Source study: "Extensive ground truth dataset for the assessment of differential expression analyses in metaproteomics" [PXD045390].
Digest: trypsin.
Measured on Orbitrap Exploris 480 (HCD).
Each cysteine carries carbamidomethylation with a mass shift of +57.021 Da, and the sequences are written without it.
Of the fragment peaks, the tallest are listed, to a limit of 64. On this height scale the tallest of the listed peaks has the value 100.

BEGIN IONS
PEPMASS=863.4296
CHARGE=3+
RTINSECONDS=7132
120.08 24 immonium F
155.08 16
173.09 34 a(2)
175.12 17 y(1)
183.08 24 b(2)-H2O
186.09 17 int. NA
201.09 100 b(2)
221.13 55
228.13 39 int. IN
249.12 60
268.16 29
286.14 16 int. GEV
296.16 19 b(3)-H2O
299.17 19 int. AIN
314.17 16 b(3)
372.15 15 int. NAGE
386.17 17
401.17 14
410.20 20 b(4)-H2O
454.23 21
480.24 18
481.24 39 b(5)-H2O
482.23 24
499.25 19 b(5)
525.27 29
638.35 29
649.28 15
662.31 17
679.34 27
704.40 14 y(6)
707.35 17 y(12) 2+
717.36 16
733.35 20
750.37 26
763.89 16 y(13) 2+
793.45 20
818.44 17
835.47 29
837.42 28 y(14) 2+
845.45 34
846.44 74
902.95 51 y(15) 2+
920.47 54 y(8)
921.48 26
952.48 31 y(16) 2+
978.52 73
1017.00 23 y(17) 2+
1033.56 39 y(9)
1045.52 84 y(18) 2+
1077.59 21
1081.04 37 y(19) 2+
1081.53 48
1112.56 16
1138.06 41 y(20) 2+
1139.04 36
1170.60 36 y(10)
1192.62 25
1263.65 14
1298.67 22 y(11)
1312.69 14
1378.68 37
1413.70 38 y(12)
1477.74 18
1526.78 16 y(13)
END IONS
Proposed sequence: EAINAGEVMFIDQHLSETVESLR - near certain
Molecular formula: C111H178N30O39S | Calculated monoisotopic mass: 2587.2588 Da | Error: +3.1 ppm | Matched intensity: 51% | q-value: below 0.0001 | Residues whose order the peaks leave open: E1-A2, S16-E17, T18-L22